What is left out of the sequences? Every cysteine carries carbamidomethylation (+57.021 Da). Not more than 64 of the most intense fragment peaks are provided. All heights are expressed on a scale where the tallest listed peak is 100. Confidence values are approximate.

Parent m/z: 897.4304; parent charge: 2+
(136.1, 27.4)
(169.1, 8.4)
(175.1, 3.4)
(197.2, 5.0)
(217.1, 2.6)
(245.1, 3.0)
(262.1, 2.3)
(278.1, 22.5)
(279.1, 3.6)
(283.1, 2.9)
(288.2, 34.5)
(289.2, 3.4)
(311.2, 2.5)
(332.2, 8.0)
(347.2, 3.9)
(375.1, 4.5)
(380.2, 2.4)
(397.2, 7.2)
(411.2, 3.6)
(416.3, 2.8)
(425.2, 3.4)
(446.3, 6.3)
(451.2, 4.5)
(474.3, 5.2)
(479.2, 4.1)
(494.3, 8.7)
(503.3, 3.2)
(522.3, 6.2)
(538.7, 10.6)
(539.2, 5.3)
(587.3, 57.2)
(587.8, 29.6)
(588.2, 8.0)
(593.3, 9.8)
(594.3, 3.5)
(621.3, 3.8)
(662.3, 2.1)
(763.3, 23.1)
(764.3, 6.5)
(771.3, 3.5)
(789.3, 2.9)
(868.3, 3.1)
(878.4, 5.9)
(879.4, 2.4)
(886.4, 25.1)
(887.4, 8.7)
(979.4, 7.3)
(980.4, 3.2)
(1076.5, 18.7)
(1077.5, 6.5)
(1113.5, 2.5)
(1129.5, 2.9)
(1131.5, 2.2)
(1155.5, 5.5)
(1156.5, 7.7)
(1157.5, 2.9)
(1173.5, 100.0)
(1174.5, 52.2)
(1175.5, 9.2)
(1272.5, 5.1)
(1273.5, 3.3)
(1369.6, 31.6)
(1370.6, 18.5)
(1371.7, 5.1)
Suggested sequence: GGYFPVPPTDTMQDLR
How sure: near certain, 99%
Other candidates: -
Modified residues: none
Calculated monoisotopic mass: 1792.8454 Da
Intensity explained: 72%
Cleavages seen: 11 of 15
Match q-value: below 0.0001
Stretches of unproven order: G1-Y3, M12-D14
Peak identities:
imm Y 136.1
y1 175.1
b3 278.1
y2 288.2
a4 397.2
b4 425.2
a5 494.3
b5 522.3
y9(2+) 538.7
y10(2+) 587.3
a6 593.3
b6 621.3
y5 662.3
y6 763.3
y6 M+1 764.3
y7 878.4
y7 M+1 879.4
y8 979.4
y8 M+1 980.4
y9 1076.5
y9 M+1 1077.5
y10-H2O 1155.5
y10-NH3 1156.5
y10-NH3 M+1 1157.5
y10 1173.5
y10 M+1 1174.5
y11 1272.5
y11 M+1 1273.5
y12 1369.6
y12 M+1 1370.6

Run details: Species sampled: Trichodesmium erythraeum IMS101. Experimental condition: strain: IMS101. Proteolytic enzyme: trypsin. Analysis was carried out on Orbitrap Fusion. The fragment scans are low resolution (about ±0.5 m/z).